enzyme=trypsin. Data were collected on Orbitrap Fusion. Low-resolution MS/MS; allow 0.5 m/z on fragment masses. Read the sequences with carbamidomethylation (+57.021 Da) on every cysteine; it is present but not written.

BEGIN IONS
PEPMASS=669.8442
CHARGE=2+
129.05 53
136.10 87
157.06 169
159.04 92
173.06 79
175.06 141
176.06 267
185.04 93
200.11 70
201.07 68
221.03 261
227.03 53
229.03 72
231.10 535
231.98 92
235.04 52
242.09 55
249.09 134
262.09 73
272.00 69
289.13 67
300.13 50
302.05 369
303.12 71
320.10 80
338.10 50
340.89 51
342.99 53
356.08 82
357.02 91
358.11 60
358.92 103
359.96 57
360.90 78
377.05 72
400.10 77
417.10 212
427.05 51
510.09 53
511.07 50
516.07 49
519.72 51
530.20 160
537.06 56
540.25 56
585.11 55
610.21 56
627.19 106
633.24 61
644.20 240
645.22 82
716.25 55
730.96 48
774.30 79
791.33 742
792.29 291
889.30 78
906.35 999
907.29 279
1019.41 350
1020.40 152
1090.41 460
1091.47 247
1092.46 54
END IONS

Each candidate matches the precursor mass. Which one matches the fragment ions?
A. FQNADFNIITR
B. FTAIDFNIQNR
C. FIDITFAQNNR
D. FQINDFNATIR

FTAIDFNIQNR, candidate B. Matched b and y fragment ions: 1 for A, 12 for B, 4 for C and 2 for D.

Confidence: high
Marked peaks:
- y7, 906.35
- y6, 791.33
- b2-H2O, 231.10
- y9, 1090.41
- b3-H2O, 302.05
- y8, 1019.41
- y7 M+1, 907.29
- a2, 221.03
- y9 M+1, 1091.47
- y5, 644.20
- y3, 417.10
- y1-H2O, 157.06
- y4, 530.20
- y8 M+1, 1020.40
- y1, 175.06
- b2, 249.09
- y5-NH3, 627.19
- y5 M+1, 645.22
- b3, 320.10
- y6-NH3, 774.30
- y7-NH3, 889.30
- y3-NH3, 400.10
- y2-NH3, 272.00
- y2, 289.13